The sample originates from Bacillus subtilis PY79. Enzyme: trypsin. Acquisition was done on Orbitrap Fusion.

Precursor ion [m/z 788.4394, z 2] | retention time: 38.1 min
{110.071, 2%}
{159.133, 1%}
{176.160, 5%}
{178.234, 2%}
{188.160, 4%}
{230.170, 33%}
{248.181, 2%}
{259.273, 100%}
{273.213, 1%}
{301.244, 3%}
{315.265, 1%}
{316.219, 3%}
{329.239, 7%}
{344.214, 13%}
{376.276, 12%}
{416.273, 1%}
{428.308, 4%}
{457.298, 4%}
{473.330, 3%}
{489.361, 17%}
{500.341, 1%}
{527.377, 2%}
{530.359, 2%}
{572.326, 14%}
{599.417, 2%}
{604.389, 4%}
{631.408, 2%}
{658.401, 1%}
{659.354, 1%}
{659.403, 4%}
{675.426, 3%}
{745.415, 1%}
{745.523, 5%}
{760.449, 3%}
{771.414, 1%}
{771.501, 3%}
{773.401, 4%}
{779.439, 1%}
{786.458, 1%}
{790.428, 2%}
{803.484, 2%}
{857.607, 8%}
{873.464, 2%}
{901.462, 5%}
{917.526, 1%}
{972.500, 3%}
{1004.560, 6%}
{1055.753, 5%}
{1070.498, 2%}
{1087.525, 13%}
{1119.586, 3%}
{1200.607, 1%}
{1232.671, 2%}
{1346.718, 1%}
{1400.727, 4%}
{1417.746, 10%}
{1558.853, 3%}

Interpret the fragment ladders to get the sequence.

A neutral mass of 1574.864 Da follows from the precursor at m/z 788.4394 with charge 2+.

Take water plus a proton (19.018) as the start and read the y series from the C-terminus:
y1 376.276: +357.258 = K(+229.16)
y2 489.361: +113.085 = L/I
y3 604.389: +115.028 = D
y4 675.426: +71.037 = A
y5 803.484: +128.058 = Q
y6 917.526: +114.042 = N
y7 1004.560: +87.034 = S
y8 1119.586: +115.026 = D
y9 1232.671: +113.085 = L/I
Gap from the last y ion to MH+: 343.20 = N with the terminal +229.16

b ladder, read from the N-terminal end, beginning with a proton (1.007):
b1 344.214: +343.207 = N with the terminal +229.16
b2 457.298: +113.084 = L/I
b3 572.326: +115.028 = D
b4 659.354: +87.028 = S
b5 773.401: +114.047 = N
b6 901.462: +128.061 = Q
b7 972.500: +71.038 = A
b8 1087.525: +115.025 = D
b9 1200.607: +113.082 = L/I
What is left from the last b ion to MH+ less water: 357.25 = K(+229.16)

The peptide (tmt)-NIDSNQADLK(tmt) is the match, with a theoretical mass of 1574.867 Da. The masses do not tell L from I, so that choice is not read from the ladders.

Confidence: 0.99
Fragment matches: y1+ 376.276; y2+ 489.361; y3+ 604.389; y4+ 675.426; y5+ 803.484; y6+ 917.526; y7+ 1004.560; y8+ 1119.586; y9+ 1232.671; b1+ 344.214; b2+ 457.298; b3+ 572.326; b4+ 659.354; b5+ 773.401; b6+ 901.462; b7+ 972.500; b8+ 1087.525; b9+ 1200.607; y4-NH3+ 658.401; y5-NH3+ 786.458; b8-NH3+ 1070.498; a1+ 316.219; a6+ 873.464; precursor-H2O++ 779.439; whole tag 230.170